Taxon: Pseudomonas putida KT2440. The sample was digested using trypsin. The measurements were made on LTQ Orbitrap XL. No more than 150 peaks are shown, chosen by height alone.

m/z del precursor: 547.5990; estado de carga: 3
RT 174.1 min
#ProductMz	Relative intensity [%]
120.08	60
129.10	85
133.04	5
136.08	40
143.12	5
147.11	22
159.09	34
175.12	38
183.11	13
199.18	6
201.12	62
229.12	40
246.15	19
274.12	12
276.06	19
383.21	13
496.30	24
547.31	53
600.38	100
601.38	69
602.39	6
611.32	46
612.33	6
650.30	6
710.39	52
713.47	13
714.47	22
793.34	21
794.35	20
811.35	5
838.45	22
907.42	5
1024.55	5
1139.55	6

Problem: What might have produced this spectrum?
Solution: LDLC(cam)DWQVDLHAR, 99%

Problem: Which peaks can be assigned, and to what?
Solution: y1 (175.12); y2 (246.15); y3 (383.21); y4 (496.30); y5 (611.32); y6 (710.39); y7 (838.45); y9 (1139.55); y10 2+ (650.30); b2 (229.12); a2 (201.12); C(cam)D internal (276.06); immonium C(cam) (133.04); immonium W (159.09); y5 M+1 (612.33)

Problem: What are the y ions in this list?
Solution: y1, y2, y3, y4, y5, y6, y7, y9 and y10.

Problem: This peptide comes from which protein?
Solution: Putative glucose-6-phosphate 1-epimerase (yeaD, Q88P33), residues 121 to 133.